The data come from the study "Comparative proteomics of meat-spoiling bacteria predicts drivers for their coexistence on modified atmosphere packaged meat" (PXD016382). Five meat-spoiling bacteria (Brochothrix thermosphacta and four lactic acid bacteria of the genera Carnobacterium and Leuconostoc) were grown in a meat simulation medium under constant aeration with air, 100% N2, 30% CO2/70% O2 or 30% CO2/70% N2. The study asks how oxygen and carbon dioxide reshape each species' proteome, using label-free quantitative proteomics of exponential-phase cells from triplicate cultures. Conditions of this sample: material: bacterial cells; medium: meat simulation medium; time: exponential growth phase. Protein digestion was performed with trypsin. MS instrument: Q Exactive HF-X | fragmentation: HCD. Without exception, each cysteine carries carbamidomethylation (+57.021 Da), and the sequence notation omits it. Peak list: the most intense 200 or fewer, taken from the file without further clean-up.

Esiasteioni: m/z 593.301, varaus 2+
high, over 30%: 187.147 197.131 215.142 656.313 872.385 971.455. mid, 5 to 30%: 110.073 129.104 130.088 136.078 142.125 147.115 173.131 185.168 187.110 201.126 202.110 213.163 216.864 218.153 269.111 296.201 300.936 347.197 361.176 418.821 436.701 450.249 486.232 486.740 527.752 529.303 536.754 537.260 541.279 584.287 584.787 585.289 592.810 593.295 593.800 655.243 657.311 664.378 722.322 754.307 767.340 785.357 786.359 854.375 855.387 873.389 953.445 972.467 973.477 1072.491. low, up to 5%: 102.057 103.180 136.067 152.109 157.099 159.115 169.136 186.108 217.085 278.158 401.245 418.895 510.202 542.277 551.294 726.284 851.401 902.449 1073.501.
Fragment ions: 147.115: y1 | 218.153: y2 | 347.197: y3 | 541.279: y5 | 656.313: y6 | 785.357: y7 | 872.385: y8 | 436.701: y8^2 | 971.455: y9 | 486.232: y9^2 | 536.754: y10^2 | 215.142: b2 | 401.245: b4 | 129.104: y1-H2O | 130.088: y1-NH3 | 201.126: y2-NH3 | 767.340: y7-H2O | 854.375: y8-H2O | 953.445: y9-H2O | 527.752: y10-H2O^2 | 197.131: b2-H2O | 296.201: b3-H2O | 187.147: a2 | 593.295: precursor^2 | 159.115: int VS-CO | 187.110: int VS | 217.085: int SE | 102.057: imm(E) | 110.073: imm(H) | 537.260: y10^2+i | 593.800: precursor^2+i | 657.311: y6+i | 786.359: y7+i | 873.389: y8+i
Candidate peptides: {"LTVSEN(deam)GHEAK": "very high"}
Modified residues: deamidation on N6
Chemical formula: C49H80N14O20
Matched intensity: 66%
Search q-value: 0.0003
Stretches of unproven order: G7-H8